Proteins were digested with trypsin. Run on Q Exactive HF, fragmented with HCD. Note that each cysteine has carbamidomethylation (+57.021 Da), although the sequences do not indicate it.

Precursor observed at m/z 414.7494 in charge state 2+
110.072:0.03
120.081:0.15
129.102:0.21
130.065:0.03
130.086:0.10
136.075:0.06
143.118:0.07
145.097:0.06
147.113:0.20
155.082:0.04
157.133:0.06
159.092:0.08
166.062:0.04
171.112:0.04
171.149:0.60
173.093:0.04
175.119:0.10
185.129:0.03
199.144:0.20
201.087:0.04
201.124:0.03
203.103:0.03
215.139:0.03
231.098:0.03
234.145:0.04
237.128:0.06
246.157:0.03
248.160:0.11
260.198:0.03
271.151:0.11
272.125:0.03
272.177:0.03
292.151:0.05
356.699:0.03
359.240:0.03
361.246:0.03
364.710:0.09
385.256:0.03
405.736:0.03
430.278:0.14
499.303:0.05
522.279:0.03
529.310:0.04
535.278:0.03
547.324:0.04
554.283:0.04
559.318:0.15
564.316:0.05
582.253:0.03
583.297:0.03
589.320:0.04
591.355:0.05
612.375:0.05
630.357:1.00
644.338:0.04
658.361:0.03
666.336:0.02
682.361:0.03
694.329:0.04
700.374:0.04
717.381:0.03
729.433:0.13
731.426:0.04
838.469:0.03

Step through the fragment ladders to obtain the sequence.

Since the precursor at m/z 414.7494 has charge 2+, its neutral mass is 827.484 Da.

The y-ion series, read from the C-terminus, with a start of 19.018 (water plus a proton):
y1 175.119: +156.101 = R
y2 246.157: +71.038 = A
y3 359.240: +113.083 = L/I
y4 430.278: +71.038 = A
y5 559.318: +129.040 = E
y6 630.357: +71.039 = A
y7 729.433: +99.076 = V
MH+ minus the last y ion: 99.06 = V

Matched peptide: VVAEALAR. Calculated mass: 827.487 Da. The ladders do not distinguish L from I.

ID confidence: 99%
Matched peaks:
| m/z | ion |
|---|---|
| 630.36 | y6 |
| 171.15 | a2 |
| 199.14 | b2 |
| 559.32 | y5 |
| 430.28 | y4 |
| 729.43 | y7 |
| 175.12 | y1 |
| 143.12 | internal VA-CO |
| 157.13 | internal AL-CO |
| 171.11 | internal VA |
| 173.09 | internal AE-CO |
| 201.09 | internal AE |
| 356.70 | y7-NH3(2+) |
| 359.24 | y3 |
| 272.13 | internal AEA |
| 185.13 | internal AL |
| 246.16 | y2 |